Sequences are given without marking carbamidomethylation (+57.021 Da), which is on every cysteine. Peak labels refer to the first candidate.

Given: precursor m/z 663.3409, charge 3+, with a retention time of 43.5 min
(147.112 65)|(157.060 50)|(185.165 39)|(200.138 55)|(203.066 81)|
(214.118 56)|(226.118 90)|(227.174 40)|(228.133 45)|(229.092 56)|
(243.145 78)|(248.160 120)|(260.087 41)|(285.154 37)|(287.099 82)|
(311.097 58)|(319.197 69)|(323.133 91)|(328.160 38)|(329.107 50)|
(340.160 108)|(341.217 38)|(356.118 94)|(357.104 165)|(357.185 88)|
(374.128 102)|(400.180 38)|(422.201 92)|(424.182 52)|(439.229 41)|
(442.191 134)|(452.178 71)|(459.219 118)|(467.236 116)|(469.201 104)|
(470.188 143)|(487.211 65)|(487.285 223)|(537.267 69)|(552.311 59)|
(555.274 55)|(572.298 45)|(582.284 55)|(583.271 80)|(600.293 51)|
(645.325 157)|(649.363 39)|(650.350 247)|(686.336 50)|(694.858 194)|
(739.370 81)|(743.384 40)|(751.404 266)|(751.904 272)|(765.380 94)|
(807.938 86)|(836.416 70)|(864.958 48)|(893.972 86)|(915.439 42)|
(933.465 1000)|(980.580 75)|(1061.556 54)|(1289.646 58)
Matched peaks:
147.112 y1
200.138 int(NL-28)
203.066 b2
214.118 int(VN)
227.174 int(LL)
228.133 int(NL)
229.092 int(NN)
243.145 int(NK)
248.160 y2
260.087 b3
285.154 int(GNL)
287.099 int(N[Deamidated]GN)
319.197 y3
328.160 int(VNN)
341.217 int(NLL)
356.118 b4-18
357.104 b4-17
357.185 int(NNK)
374.128 b4
400.180 int(N[Deamidated]GNL)
459.219 a5
467.236 y9^2+
469.201 b5-18
470.188 b5-17
487.211 b5
487.285 y5
572.298 a6
582.284 b6-18
583.271 b6-17
600.293 b6
645.325 y12^2+
650.350 y6
686.336 y13-17^2+
694.858 y13^2+
751.404 y14^2+
751.904 y14^2+ M+1
765.380 y7
807.938 y15^2+
836.416 y8
864.958 y16^2+
933.465 y9
1061.556 y10
1289.646 y12
Leading candidate: SN[Deamidated]GNLLVNNKPADYPAATK
Probability correct: 0.95
Other contenders: n/a
Modifications: deamidation on N2
Error: -0.1 ppm
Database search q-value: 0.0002
Source protein: Apolipophorins (100120378, A0A7M7G5E8)
Location: 2875-2893
Organism: Nasonia vitripennis
Observed mass: 1987.001 Da
Order not shown by the fragments: S1-N2, P15-A16

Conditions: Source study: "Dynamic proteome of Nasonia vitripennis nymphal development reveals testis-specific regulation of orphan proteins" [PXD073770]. Source species: Nasonia vitripennis. Digested with trypsin. Measured on Q Exactive HF.